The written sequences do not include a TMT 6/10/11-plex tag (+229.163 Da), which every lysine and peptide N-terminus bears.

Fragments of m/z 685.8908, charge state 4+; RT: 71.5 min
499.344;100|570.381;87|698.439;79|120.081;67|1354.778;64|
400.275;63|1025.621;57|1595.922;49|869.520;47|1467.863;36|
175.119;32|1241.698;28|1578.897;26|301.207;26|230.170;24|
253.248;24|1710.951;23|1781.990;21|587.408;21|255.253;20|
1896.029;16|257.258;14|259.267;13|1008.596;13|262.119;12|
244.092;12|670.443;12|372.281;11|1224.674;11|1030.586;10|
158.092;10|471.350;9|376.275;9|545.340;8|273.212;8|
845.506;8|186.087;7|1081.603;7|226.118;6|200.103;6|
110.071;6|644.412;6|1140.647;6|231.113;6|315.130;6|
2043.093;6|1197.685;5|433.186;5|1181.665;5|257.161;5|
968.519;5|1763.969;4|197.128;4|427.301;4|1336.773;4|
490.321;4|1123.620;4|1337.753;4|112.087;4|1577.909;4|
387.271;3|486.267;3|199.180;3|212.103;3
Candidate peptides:
1) AVVAQFNADQLLTDRPQVSALVR | almost certain, 99%
Modifications: only the fixed ones; Formula: C118[13C]4H203N34[15N]O36; Matched intensity: 87%; Bond coverage: 19 of 22; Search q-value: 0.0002; Protein: Prohibitin (KIW84_056413, A0A9D4X0K8); Order not fixed by the main ion series: P16-Q17, S19-A20, L21-V22
Fragment matches: 112.087 [R-NH3 immonium], 120.081 [F immonium], 158.092 [y1-NH3], 175.119 [y1], 186.087 [int(NA)], 200.103 [int(AQ)], 226.118 [int(PQ)], 230.170 [whole tag], 244.092 [int(DQ)], 257.161 [y2-NH3], 262.119 [int(FN)], 273.212 [a1], 301.207 [b1], 315.130 [int(ADQ)], 372.281 [a2], 387.271 [y3], 400.275 [b2], 471.350 [a3], 486.267 [int(LTDR)], 499.344 [b3], 545.340 [y5], 570.381 [b4], 644.412 [y6], 670.443 [a5], 698.439 [b5], 845.506 [b6], 869.520 [y8], 1008.596 [y9-NH3], 1025.621 [y9], 1030.586 [b8], 1123.620 [y10-NH3], 1140.647 [y10], 1224.674 [y11-NH3], 1241.698 [y11], 1336.773 [y12-H2O], 1337.753 [y12-NH3], 1354.778 [y12], 1467.863 [y13], 1577.909 [y14-H2O], 1578.897 [y14-NH3], 1595.922 [y14], 1710.951 [y15], 1763.969 [y16-H2O], 1781.990 [y16], 1896.029 [y17], 2043.093 [y18]

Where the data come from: The biological source of the sample is Lathyrus oleraceus subsp. oleraceus. Experimental condition: material: seed protein isolate. Protein digestion was performed with trypsin. Acquisition instrument: Q Exactive.